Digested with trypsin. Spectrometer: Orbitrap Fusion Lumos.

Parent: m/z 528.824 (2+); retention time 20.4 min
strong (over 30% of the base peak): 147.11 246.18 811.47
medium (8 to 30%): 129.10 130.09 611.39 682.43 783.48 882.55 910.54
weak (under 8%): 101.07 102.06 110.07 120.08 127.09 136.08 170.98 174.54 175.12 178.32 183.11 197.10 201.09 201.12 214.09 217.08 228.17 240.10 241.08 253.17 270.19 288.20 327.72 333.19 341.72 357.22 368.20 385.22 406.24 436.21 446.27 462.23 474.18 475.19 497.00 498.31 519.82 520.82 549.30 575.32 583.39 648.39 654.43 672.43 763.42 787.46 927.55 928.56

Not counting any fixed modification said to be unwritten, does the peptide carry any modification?
Yes, this peptide carries deamidation on Q7.

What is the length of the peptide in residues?
Peptide length = 9 residues.

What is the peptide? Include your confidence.
IRDILAQ[Deamidated]VK (99%)

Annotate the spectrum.
129.10 [y1-H2O], 130.09 [y1-NH3], 147.11 [y1], 201.09 [int AQ[Deamidated]], 228.17 [y2-H2O], 246.18 [y2], 253.17 [b2-NH3], 270.19 [b2], 341.72 [b6++], 357.22 [y3-H2O], 368.20 [b3-NH3], 385.22 [b3], 406.24 [b7++], 446.27 [y4], 498.31 [b4], 519.82 [parent-H2O++], 611.39 [b5], 654.43 [a6], 672.43 [y6], 682.43 [b6], 783.48 [a7], 787.46 [y7], 811.47 [b7], 882.55 [a8], 910.54 [b8]

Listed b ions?
b2, b3, b4, b5, b6, b7 and b8.

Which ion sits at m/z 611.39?
Peak at m/z 611.39, assigned b5: the first 5 residues (IRDIL), charge 1+.

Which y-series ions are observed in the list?
y1, y2, y4, y6 and y7.